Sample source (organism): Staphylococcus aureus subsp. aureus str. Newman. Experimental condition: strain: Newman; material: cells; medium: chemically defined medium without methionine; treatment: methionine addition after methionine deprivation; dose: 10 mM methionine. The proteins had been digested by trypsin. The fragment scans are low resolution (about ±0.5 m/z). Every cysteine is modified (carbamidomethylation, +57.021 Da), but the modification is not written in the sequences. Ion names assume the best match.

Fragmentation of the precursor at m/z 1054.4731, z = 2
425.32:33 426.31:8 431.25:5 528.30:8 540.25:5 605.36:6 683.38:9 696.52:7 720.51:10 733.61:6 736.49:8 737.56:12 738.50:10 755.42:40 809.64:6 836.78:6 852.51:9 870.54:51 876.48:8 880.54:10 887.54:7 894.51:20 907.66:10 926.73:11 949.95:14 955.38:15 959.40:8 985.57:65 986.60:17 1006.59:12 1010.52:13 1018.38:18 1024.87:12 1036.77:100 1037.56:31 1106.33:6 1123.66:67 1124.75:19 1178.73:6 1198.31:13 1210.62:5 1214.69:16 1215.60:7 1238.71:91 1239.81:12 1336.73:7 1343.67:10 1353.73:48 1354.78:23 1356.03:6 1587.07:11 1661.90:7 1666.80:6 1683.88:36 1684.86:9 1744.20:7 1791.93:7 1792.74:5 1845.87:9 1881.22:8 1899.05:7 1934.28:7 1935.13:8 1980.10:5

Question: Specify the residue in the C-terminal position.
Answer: The residue is arginine (R).

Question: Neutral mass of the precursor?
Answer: The m/z less the proton mass (1.00728), all multiplied by 2, is 2106.932 Da.

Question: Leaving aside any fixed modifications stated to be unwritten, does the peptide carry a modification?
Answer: Nope.

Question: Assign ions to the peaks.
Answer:
425.32: y3
755.42: y6
870.54: y7
985.57: y8
1214.69: y10
1343.67: y11
894.51: b8
1123.66: b10
1238.71: b11
1353.73: b12
1683.88: b15
852.51: y7-H2O
1791.93: y15-H2O
876.48: b8-H2O
1336.73: b12-NH3
1666.80: b15-NH3
737.56: a7
1210.62: a11
426.31: y3 iso1
986.60: y8 iso1
1124.75: b10 iso1
1215.60: y10 iso1
1239.81: b11 iso1
1354.78: b12 iso1
1684.86: b15 iso1
1792.74: y15-H2O iso1

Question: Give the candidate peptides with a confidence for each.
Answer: ARAESHLENDDDNTDIHR
Conf.: firm

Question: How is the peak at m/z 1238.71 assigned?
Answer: m/z 1238.71 = b11; the first 11 residues (ARAESHLENDD), charge 1+.

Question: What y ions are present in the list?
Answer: y3, y6, y7, y8, y10 and y11.